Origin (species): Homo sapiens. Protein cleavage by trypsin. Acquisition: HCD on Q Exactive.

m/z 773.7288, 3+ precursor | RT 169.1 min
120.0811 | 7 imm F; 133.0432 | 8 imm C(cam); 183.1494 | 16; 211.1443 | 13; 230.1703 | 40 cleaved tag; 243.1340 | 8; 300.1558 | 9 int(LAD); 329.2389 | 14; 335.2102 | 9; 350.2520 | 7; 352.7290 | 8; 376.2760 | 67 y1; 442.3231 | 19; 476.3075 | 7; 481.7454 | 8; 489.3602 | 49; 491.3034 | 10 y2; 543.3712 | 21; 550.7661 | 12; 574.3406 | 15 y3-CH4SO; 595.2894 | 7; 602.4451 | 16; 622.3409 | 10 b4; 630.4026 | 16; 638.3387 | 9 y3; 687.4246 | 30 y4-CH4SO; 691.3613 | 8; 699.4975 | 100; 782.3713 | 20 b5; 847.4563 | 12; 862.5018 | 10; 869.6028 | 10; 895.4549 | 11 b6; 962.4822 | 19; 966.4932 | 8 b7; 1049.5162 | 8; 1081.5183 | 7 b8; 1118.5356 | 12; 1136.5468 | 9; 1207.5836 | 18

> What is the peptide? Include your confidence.
(tmt)-SGTFC(cam)LADTC(cam)LLLM(ox)DK(tmt) [confident]

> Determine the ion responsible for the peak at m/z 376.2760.
The ion observed at m/z 376.2760 is y1. It represents the last residue (K), charge 1+.

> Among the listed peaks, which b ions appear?
b4, b5, b6, b7 and b8.

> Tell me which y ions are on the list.
y1, y2 and y3.

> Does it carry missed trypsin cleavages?
It has none.